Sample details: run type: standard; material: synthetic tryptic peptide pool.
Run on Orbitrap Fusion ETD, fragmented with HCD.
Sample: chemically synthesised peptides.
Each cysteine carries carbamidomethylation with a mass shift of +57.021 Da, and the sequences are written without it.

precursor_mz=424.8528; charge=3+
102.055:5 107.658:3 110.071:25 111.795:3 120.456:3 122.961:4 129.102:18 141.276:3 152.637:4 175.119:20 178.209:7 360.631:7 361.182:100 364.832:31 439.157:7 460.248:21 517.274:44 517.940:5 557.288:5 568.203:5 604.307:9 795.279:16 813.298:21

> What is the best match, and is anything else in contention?
GDHEETSGVGER (99%)

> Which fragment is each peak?
y3 361.182, y5 517.274, H immonium 110.071, b8 813.298, y4 460.248, y1 175.119, b8-H2O 795.279, y6 604.307, b4 439.157, E immonium 102.055, b5 568.203

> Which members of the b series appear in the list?
b4, b5 and b8.